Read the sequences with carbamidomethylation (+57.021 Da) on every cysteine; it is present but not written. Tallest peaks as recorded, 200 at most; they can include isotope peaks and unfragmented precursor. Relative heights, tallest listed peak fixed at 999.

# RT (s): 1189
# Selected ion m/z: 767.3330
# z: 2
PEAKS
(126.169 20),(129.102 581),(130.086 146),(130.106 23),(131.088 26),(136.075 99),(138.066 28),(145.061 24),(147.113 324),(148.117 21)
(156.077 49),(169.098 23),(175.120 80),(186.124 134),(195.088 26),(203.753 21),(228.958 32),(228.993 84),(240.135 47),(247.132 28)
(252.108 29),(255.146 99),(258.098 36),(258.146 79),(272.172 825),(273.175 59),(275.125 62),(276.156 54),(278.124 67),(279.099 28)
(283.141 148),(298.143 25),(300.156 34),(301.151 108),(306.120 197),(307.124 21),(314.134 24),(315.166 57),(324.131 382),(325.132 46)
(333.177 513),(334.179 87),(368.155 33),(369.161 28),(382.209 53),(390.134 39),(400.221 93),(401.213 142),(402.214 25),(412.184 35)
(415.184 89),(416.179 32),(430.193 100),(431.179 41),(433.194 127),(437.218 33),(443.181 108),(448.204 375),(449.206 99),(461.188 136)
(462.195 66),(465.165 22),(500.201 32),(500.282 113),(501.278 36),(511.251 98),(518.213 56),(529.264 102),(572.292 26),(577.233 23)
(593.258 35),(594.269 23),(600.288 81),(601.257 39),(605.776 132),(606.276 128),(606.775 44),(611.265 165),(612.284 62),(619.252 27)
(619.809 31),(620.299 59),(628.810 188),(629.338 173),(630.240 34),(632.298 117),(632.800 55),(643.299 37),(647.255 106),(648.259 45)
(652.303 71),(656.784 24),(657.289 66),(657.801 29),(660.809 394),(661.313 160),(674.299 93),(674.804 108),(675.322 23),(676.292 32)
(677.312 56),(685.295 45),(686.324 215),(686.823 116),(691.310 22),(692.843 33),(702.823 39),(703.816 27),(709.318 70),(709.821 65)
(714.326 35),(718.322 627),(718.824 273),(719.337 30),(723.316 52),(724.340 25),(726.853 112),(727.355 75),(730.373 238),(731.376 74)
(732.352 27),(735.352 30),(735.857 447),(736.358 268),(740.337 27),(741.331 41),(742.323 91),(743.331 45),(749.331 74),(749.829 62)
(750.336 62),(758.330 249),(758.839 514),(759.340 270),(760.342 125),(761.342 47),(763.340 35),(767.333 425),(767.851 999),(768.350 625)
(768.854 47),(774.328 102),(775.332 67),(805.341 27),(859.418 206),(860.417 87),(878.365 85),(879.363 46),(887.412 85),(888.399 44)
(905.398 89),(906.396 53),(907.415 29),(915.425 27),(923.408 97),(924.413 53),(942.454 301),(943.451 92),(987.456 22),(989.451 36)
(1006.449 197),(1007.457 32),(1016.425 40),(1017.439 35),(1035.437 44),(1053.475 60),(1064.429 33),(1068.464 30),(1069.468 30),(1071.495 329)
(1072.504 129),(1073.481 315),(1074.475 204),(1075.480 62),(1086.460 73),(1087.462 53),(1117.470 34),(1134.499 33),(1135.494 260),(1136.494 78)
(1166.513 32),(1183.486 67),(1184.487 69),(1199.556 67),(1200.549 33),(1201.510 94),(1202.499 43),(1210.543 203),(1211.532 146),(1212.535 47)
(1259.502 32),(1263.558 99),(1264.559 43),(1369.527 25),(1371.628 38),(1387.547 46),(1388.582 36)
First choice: EGHHGEIYYN(+0.98)GEK
Confidence: 99%
Could also be: none in contention
Chemical formula: C67H92N18O24
Mass error: -1.1 ppm
Share of listed intensity explained: 35%
Bond coverage: 12 of 12
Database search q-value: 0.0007
Order not shown by the fragments: none
Fragment ions: 129.102 y1-H2O, 130.086 y1-NH3, 130.106 y1-H2O isotope, 131.088 y1-NH3 isotope, 136.075 imm. Y, 147.113 y1, 148.117 y1 isotope, 258.146 y2-H2O, 276.156 y2, 300.156 internal GEI, 306.120 b3-H2O, 307.124 b3-H2O isotope, 315.166 y3-H2O, 324.131 b3, 325.132 b3 isotope, 333.177 y3, 334.179 y3 isotope, 430.193 y4-H2O, 431.179 y4-NH3, 433.194 a4, 437.218 internal HGEI, 443.181 b4-H2O, 448.204 y4, 449.206 y4 isotope, 461.188 b4, 462.195 b4 isotope, 465.165 internal YN(+0.98)GE, 500.201 b5-H2O, 518.213 b5, 593.258 y5-H2O, 601.257 b10(2+), 605.776 y10(2+), 606.276 y10(2+) isotope, 606.775 y10(2+) 2nd isotope, 611.265 y5, 647.255 b6, 648.259 b6 isotope, 674.299 y11(2+), 674.804 y11(2+) isotope, 702.823 y12(2+), 742.323 b7-H2O, 743.331 b7-H2O isotope, 758.330 p-H2O(2+), 767.333 p(2+), 774.328 y6, 775.332 y6 isotope, 887.412 y7, 905.398 b8-H2O, 906.396 b8-H2O isotope, 923.408 b8, 924.413 b8 isotope, 1068.464 b9-H2O, 1069.468 b9-H2O isotope, 1073.481 y9, 1074.475 y9 isotope, 1075.480 y9 2nd isotope, 1086.460 b9, 1087.462 b9 isotope, 1183.486 b10-H2O, 1184.487 b10-NH3, 1201.510 b10, 1210.543 y10, 1369.527 b12-H2O, 1387.547 b12

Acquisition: The sample: organism: Metallosphaera javensis; material: whole cells; treatment: none (host monoculture). Cleaved with trypsin. The instrument in this experiment was Orbitrap Exploris 480; ions were fragmented by HCD.